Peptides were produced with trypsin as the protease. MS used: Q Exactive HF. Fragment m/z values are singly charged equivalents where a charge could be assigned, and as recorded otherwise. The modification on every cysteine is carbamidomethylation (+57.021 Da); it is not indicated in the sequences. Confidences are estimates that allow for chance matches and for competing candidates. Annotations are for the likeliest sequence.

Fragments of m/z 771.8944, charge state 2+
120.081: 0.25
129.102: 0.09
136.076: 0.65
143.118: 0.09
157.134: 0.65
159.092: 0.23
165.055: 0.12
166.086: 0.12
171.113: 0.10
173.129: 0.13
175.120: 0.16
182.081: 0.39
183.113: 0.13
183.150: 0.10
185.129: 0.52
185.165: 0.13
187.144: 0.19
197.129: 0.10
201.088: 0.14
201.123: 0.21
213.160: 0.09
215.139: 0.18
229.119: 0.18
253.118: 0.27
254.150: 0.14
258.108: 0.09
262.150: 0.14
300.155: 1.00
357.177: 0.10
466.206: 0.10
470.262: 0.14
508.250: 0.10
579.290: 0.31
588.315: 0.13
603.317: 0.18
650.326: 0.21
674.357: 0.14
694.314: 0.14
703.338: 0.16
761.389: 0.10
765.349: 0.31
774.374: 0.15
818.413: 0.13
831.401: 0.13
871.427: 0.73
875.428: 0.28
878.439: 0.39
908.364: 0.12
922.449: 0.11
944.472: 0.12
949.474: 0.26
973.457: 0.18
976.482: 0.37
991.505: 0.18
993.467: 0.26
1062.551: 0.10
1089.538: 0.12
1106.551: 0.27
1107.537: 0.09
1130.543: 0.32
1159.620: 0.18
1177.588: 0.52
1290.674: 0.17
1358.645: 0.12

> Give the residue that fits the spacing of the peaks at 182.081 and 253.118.
The gap equals 71.037 and corresponds to alanine (A), which has a residue mass of 71.037.

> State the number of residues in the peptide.
Length: 15 residues.

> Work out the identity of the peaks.
182.081: y1
253.118: y2
703.338: y6
774.374: y7
831.401: y8
944.472: y9
1130.543: y11
1358.645: y13
185.129: b2
300.155: b3
470.262: b5
1106.551: b11
1177.588: b12
1290.674: b13
157.134: a2
357.177: internal-GELG
136.076: Y immonium

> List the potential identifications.
ALDLGELGAHEALAY
Estimated probability: 99%

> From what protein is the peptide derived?
TOM70 protein (SMACR_07824, A0A8S8ZQ78), residues 329 to 343.